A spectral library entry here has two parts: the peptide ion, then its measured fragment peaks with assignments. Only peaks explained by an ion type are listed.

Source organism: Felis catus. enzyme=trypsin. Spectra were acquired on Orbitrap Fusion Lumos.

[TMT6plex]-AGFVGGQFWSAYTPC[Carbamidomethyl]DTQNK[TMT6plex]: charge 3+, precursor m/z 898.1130
120.0805,44.2%(immonium F)  136.0753,33.5%(immonium Y)  159.0912,50.9%(immonium W)  230.1698,43.3%(intact tag)  265.1174,11.8%(YT internal)
358.2299,8.5%(b2+)  373.1173,11.4%(PC[Carbamidomethyl]D internal)  376.2761,27.2%(y1+)  477.3020,11.1%(a3+)  490.3188,33.0%(y2+)
505.2976,17.5%(b3+)  546.2716,17.0%(y7++)  576.3661,9.4%(a4+)  604.3654,27.9%(b4+)  618.3750,15.1%(y3+)
661.3860,14.5%(b5+)  718.4102,20.1%(b6+)  719.4216,39.6%(y4+)  818.4707,12.2%(a7+)  834.4543,26.5%(y5+)
846.4661,90.4%(b7+)  965.5367,19.2%(a8+)  993.5345,62.4%(b8+)  1091.5326,100.0%(y7+)  1192.5713,13.8%(y8+)
1266.6483,11.5%(b10+)  1267.6437,13.9%(b10+ M+1)
Posterior probability: 0.99

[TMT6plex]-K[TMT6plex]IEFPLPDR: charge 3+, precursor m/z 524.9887
120.0803,25.9%(immonium F)  175.1185,100.0%(y1+)  230.1698,37.7%(intact tag)  415.2811,30.4%(b3++)  488.8148,39.8%(b4++)
593.8837,27.2%(b6++)  597.3340,17.9%(y5+)  699.9238,42.4%(b8++)
Posterior probability: 0.98

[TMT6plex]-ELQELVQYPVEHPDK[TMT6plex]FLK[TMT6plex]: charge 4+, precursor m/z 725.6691
101.0704,5.5%(immonium Q)  110.0707,6.9%(immonium H)  136.0750,16.9%(immonium Y)  197.1276,3.8%(PV internal)  228.1334,4.3%(VQ internal)
230.1692,8.1%(intact tag)  326.1700,5.5%(PVE internal)  359.2118,4.6%(b1+)  376.2750,8.6%(y1+)  448.2792,4.1%(y7+++)
463.2290,4.9%(PVEH internal)  472.2964,6.7%(b2+)  489.3589,4.8%(y2+)  497.3461,14.5%(y4++)  556.6674,14.3%(y10+++)
600.3543,14.9%(b3+)  603.3859,59.6%(y6++)  671.9152,21.0%(y7++)  701.4034,4.7%(a4+)  727.4302,4.6%(y8-H2O++)
729.3975,71.4%(b4+)  736.4361,18.3%(y8++)  785.9711,12.2%(y9++)  834.4973,100.0%(y10++)  842.4811,57.0%(b5+)
916.0287,23.4%(y11++)  941.5499,31.9%(b6+)  971.5468,11.8%(y12-NH3++)  980.0566,5.1%(y12++)  993.6852,6.0%(y4+)
1069.6085,26.8%(b7+)  1205.7661,21.0%(y6+)  1232.6689,6.9%(b8+)
Posterior probability: 0.99